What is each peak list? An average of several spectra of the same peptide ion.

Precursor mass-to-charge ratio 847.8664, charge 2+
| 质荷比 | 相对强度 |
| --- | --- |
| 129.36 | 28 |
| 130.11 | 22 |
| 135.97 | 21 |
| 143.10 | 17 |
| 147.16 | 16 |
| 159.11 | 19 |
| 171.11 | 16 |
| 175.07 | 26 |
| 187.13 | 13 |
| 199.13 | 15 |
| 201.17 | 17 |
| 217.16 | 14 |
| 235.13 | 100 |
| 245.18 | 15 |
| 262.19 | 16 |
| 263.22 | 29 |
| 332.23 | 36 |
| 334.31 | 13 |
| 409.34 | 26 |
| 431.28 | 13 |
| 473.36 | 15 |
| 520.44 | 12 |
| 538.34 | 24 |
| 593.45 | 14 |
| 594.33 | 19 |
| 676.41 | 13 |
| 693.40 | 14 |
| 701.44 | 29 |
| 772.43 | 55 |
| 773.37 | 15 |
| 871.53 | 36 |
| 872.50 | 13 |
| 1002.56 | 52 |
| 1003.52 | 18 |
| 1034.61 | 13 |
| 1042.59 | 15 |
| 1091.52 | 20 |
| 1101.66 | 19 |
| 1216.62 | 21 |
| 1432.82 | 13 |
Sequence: DFSEDVMVAYEFDK (firm)
Elemental formula: C76H107N15O27S; Matched intensity: 63%
Labelled peaks:
ion	m/z
y(1)	147.16
y(2)	262.19
y(3)	409.34
y(4)	538.34
y(5)	701.44
y(6)	772.43
y(7)	871.53
y(8)	1002.56
y(9)	1101.66
y(10)	1216.62
y(12)	1432.82
b(2)	263.22
b(5)	594.33
b(6)	693.40
b(3)-H2O	332.23
a(2)	235.13
b(2)-H2O or y(2)-NH3	245.18
y(6) 13C	773.37
y(7) 13C	872.50
y(8) 13C	1003.52

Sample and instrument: The sample was obtained from Zea mays. Fragmentation used: HCD. Fragments were measured at unit resolution, so match them within 0.5 m/z.